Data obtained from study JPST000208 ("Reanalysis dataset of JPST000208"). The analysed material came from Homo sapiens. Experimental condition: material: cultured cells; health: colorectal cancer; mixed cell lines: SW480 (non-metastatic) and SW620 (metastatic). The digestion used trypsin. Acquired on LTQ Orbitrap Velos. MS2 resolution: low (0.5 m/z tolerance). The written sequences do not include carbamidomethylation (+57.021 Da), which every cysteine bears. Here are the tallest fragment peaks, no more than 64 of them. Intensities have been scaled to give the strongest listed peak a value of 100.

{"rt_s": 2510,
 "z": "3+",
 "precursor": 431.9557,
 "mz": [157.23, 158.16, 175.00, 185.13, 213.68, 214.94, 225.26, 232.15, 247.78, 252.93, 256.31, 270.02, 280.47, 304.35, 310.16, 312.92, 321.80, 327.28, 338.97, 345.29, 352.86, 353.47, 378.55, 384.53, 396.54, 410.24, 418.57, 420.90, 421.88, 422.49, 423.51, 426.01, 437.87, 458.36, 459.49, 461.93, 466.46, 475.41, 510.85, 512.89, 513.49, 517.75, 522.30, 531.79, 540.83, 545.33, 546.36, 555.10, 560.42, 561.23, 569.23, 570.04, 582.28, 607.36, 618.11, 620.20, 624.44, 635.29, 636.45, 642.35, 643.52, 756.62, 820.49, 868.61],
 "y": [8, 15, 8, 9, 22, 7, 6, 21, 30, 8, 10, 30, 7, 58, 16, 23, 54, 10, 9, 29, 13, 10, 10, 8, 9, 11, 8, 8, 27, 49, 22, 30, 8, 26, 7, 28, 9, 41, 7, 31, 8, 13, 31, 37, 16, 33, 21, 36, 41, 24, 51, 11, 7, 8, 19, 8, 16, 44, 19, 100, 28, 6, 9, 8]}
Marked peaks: 642.35 -> y6; 321.80 -> y6++; 475.41 -> b8++; 560.42 -> b10++; 531.79 -> b9++; 545.33 -> y5; 512.89 -> y9++; 270.02 -> b2 or b4++; 345.29 -> y3; 643.52 -> y6 13C; 458.36 -> y4; 213.68 -> b3++; 232.15 -> y2; 158.16 -> y1-NH3; 378.55 -> y7++; 466.46 -> b8-H2O++; 175.00 -> y1; 868.61 -> y8; 459.49 -> y4 13C
First choice: IRRLLPSLIGR (confident)
Modified residues: none; Theoretical neutral mass: 1292.8405 Da; Mass error: +3.7 ppm; Cleavages seen: 9 of 10; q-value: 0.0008; Source protein: Ribosomal L1 domain-containing protein 1 (RSL1D1, O76021); Residues: 161-171; Protein's organism: Homo sapiens; Order not shown by the fragments: I1-R2